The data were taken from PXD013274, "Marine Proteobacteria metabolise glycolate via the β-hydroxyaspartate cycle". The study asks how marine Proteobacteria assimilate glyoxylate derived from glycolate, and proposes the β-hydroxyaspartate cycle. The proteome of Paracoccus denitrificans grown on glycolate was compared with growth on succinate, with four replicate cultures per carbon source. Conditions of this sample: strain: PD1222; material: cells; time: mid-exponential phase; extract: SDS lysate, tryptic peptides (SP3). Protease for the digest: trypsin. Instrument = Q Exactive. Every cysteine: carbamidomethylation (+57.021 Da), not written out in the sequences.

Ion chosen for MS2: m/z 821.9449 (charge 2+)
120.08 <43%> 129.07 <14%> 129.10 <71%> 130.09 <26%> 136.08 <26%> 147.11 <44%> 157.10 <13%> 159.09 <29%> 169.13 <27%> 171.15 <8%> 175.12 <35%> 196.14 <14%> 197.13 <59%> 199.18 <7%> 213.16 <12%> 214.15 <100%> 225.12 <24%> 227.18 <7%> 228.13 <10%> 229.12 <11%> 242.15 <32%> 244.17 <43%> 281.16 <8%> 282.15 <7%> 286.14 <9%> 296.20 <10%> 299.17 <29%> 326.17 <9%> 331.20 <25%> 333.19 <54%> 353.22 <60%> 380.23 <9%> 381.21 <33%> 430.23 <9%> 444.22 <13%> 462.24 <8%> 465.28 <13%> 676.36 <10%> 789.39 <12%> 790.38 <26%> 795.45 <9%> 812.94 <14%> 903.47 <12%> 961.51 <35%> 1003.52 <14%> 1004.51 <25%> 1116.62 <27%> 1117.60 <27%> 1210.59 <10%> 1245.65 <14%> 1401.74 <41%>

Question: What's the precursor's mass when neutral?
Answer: 1641.875 Da = 2 × (m/z − 1.00728).

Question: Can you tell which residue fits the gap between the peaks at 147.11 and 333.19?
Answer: A residue mass of 186.08, that of tryptophan (W), matches the observed gap of 186.08.

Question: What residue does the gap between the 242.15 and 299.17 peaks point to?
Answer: gap=57.02; residue=glycine (G); residue mass=57.02

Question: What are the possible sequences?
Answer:
* QIGVELTLNNVEWK | very strong

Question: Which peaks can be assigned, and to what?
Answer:
- 147.11: y1
- 333.19: y2
- 462.24: y3
- 789.39: y6
- 1003.52: y8
- 1245.65: y10
- 1401.74: y12
- 242.15: b2
- 299.17: b3
- 129.10: y1-H2O
- 130.09: y1-NH3
- 444.22: y3-H2O
- 225.12: b2-NH3
- 281.16: b3-H2O
- 282.15: b3-NH3
- 380.23: b4-H2O
- 381.21: b4-NH3
- 214.15: a2
- 812.94: p-H2O++
- 157.10: internal GV
- 228.13: internal LN
- 229.12: internal VE
- 286.14: internal GVE
- 159.09: immonium W

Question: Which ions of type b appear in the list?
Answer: b2 and b3.

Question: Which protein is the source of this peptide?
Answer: Extracellular solute-binding protein, family 5 (Pden_1328, A1B1N9), residues 406 to 419; the same sequence is also encoded elsewhere (other genes: 1).

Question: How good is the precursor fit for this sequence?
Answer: The m/z calculates to 821.9436, so the error is +1.6 ppm.